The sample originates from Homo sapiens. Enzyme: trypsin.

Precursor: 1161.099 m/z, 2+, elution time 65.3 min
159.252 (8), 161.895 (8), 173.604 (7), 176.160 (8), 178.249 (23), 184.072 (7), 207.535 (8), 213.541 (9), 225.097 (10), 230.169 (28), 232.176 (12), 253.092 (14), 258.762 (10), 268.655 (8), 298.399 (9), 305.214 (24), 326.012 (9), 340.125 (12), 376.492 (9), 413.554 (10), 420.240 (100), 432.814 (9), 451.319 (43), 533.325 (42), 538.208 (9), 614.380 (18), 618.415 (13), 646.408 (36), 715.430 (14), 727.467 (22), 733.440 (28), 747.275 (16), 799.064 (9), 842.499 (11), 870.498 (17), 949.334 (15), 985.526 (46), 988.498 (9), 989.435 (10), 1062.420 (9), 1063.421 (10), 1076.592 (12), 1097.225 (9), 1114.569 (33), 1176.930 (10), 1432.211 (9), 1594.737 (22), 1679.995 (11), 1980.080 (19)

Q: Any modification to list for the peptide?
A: Yes. Modification entry: a TMTpro tag on the N-terminus and a TMTpro tag on K14.

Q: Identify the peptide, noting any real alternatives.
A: [TMTpro]-DLISHDEMFSDIYK[TMTpro] [confident, 99%]

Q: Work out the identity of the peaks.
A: y1 = 451.319 | y2 = 614.380 | y3 = 727.467 | y4 = 842.499 | y6 = 1076.592 | b1 = 420.240 | b2 = 533.325 | b3 = 646.408 | b4 = 733.440 | b5 = 870.498 | b6 = 985.526 | b7 = 1114.569 | b11 = 1594.737 | b4-H2O = 715.430 | a3 = 618.415 | int SH = 225.097 | int HD = 253.092 | int SHD = 340.125 | intact tag = 305.214

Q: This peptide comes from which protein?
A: Translationally-controlled tumor protein (TPT1, P13693), residues 6 to 19.

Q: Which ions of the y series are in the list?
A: y1, y2, y3, y4 and y6.

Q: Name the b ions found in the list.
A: b1, b2, b3, b4, b5, b6, b7 and b11.

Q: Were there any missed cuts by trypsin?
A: No missed cleavages.